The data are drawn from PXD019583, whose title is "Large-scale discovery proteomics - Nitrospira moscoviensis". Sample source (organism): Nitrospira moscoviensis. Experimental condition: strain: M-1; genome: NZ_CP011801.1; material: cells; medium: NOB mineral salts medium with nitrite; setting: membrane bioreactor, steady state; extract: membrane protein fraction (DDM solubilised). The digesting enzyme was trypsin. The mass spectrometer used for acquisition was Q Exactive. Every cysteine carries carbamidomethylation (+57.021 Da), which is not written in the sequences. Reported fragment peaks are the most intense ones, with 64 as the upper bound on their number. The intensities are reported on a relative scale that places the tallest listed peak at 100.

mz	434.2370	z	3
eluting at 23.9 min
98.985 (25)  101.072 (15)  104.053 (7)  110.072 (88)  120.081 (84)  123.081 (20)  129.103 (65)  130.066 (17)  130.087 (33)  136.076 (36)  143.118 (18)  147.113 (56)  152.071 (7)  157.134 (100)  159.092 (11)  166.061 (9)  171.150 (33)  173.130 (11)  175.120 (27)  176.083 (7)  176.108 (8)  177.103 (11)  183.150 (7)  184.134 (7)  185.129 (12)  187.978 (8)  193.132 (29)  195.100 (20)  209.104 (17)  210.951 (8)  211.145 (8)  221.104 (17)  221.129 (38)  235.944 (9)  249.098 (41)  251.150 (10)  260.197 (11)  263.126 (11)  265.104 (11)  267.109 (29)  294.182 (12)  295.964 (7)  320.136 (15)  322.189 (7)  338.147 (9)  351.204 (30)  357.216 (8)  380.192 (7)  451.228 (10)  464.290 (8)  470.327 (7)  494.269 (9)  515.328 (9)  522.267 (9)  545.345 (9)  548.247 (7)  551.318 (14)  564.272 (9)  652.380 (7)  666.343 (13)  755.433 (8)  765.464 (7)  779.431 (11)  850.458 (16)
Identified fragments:
157.134 a(2)
110.072 Imm-H
120.081 Imm-F
129.103 y(1)-H2O
147.113 y(1)
249.098 EH-H2O internal
130.087 y(1)-NH3
351.204 y(3)
267.109 EH internal
209.104 HA internal
850.458 y(8)
320.136 EHA-H2O internal
551.318 y(5)
666.343 y(6)
294.182 y(2)
185.129 b(2)
779.431 y(7)
451.228 b(4)
494.269 y(9)++
522.267 b(5)
338.147 EHA internal
176.108 y(3)++
464.290 y(4)
380.192 IEH internal
322.189 HAL internal
Plausible peptides:
#1 AIEHALDSLGFK: 99%
PTMs: none
Chemical formula: C59H93N15O18
Error: +5.3 ppm
Matched intensity: 57%
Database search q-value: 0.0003
Protein match: Phosphoribosylformylglycinamidine synthase subunit PurS (purS, A0A0K2GAV8)
Precursor neutral mass: 1299.689 Da
Order taken from the database: A1-I2